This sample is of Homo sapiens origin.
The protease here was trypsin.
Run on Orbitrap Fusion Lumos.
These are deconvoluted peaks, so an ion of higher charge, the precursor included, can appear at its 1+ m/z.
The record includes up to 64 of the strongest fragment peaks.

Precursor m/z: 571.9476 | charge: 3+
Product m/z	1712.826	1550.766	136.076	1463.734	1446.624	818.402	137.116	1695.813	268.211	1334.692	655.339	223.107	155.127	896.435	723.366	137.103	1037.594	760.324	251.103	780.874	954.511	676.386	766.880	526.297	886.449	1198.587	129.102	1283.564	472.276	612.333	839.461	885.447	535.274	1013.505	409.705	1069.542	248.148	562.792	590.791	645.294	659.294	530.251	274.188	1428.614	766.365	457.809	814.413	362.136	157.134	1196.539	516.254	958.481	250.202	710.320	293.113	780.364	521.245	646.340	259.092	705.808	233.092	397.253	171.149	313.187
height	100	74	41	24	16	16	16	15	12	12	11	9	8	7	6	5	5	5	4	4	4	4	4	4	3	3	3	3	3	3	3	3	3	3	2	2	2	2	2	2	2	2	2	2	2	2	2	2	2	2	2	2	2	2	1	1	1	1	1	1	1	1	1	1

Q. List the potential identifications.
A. YSEK[Label:13C(6)15N(2)]EDK[Label:13C(6)15N(2)]YEEEIK[Label:13C(6)15N(2)]
Assignment confidence: 0.99

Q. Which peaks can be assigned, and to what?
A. 136.08 [Y immonium], 137.12 [y1-H2O], 155.13 [y1], 223.11 [a2], 233.09 [b2-H2O], 250.20 [y2-H2O], 251.10 [b2], 259.09 [internal-EE], 268.21 [y2], 293.11 [internal-YE], 362.14 [b3-H2O], 397.25 [y3], 409.71 [y6++], 516.25 [b4], 521.25 [b8-H2O++], 526.30 [y4], 530.25 [b8++], 535.27 [y8++], 590.79 [y9-H2O++], 645.29 [b5], 655.34 [y5], 659.29 [b10++], 723.37 [y11-H2O++], 760.32 [b6], 766.88 [y12-H2O++], 780.36 [b12++], 818.40 [y6], 896.44 [b7], 954.51 [y7], 1069.54 [y8], 1198.59 [y9], 1334.69 [y10], 1428.61 [b11-H2O], 1446.62 [b11], 1463.73 [y11], 1550.77 [y12]

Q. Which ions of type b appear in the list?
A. b2, b4, b5, b6, b7, b8, b10, b11 and b12.

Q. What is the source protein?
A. Tropomyosin alpha-4 chain (TPM4, P67936), residues 178 to 190.

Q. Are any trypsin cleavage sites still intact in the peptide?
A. Count: 0.

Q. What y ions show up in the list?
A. y1, y2, y3, y4, y5, y6, y7, y8, y9, y10, y11 and y12.